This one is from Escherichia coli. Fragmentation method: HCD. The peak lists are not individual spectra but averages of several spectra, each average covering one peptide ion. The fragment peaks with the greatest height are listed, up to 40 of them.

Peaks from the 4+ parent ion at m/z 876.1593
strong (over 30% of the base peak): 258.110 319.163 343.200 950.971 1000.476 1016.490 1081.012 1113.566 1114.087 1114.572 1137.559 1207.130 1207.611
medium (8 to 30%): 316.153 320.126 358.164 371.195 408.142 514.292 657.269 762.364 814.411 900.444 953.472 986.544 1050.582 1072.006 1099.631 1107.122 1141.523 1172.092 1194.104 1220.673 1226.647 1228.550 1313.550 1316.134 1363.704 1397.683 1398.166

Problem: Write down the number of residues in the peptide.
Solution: Its length is 31 residues.

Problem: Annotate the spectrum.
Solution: 319.163 is y3 +N(+0.98)GK, 814.411 is y8, 1000.476 is y10 +GE, 1113.566 is y11 +L, 1226.647 is y12 +L, 1363.704 is y13 +H, 900.444 is y16^2+ +SYW, 950.971 is y17^2+ +T, 1016.490 is y18^2+ +M, 1081.012 is y19^2+ +E, 1137.559 is y20^2+ +I, 1194.104 is y21^2+ +L, 1316.134 is y23^2+ +DE, 258.110 is b3 +AEG, 371.195 is b4 +I, 1228.550 is b11, 1072.006 is y19-H2O^2+, 343.200 is a4, 316.153 is internal-TVN(+0.98), 320.126 is internal-MTS, 358.164 is internal-DEL, 408.142 is internal-YDE

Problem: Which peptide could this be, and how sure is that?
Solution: AEGISSYYDELIEMTSYWHLLGEGTHTVN(+0.98)GK (99%)

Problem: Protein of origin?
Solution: Ribonucleoside-diphosphate reductase 1 subunit beta (nrdB, P69924), residues 151 to 181.

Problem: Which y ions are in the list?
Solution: y3, y8, y10, y11, y12, y13, y16, y17, y18, y19, y20, y21 and y23.

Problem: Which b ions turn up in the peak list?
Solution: b3, b4 and b11.

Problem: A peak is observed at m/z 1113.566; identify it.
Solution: The peak at m/z 1113.566 is assigned to y11, which represents the last 11 residues (LGEGTHTVNGK), charge 1+.